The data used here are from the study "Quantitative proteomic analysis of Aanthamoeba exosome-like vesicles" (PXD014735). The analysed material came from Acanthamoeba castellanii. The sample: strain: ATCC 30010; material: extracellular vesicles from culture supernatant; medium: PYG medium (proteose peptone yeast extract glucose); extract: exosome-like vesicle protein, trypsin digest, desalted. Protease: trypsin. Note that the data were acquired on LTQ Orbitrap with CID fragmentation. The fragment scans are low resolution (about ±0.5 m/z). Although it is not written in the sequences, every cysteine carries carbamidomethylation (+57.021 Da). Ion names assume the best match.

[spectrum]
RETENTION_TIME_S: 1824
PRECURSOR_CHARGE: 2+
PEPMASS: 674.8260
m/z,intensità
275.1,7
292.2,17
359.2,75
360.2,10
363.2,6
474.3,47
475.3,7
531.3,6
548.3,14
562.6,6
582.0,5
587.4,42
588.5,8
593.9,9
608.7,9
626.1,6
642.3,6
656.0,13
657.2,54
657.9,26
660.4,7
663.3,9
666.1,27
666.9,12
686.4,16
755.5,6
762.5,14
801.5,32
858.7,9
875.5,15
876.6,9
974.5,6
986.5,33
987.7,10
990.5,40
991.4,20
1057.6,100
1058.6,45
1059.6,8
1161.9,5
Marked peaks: 275.1 is b2-NH3; 292.2 is b2; 359.2 is y3; 360.2 is y3 iso1; 363.2 is b3; 474.3 is y4; 475.3 is y4 iso1; 531.3 is b5-NH3; 548.3 is b5; 587.4 is y5; 588.5 is y5 iso1; 663.3 is b6; 666.1 is precursor-H2O^2+; 686.4 is y6; 762.5 is b7; 801.5 is y7; 875.5 is b8; 876.6 is b8 iso1; 986.5 is y9; 987.7 is y9 iso1; 990.5 is b9; 991.4 is b9 iso1; 1057.6 is y10; 1058.6 is y10 iso1
Top hit: YQAGQDVLDPSR
Match probability: 99%
Error: -3.3 ppm | Share of listed intensity explained: 77% | Backbone bonds with an ion: 7 of 11 | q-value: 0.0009 | Neutral mass: 1347.637 Da | Residues the ladder does not order: Y1-Q2, G4-Q5, P10-R12